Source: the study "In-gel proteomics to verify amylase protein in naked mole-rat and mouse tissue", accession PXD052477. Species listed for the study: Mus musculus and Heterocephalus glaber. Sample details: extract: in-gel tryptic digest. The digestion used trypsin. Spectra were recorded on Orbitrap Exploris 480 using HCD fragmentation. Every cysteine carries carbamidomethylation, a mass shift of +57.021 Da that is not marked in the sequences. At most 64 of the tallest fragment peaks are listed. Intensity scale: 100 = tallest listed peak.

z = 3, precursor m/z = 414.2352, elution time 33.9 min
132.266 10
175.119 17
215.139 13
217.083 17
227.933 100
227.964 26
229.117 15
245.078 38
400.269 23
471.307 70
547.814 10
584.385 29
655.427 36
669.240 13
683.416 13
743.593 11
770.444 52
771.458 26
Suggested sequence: IDELDAIAPKR 0.99
Elemental formula: C54H93N15O18
Monoisotopic mass: 1239.6823 Da
Share of listed intensity explained: 57%
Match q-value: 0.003
Cleavage: one end was not made by the enzyme
Residues whose order the peaks leave open: I1-D2, E3-L4, P9-K10
Explained peaks:
y1 175.119
internal DE-CO 217.083
b2 229.117
internal DE 245.078
y3 400.269
y4 471.307
y5 584.385
y6 655.427
y7 770.444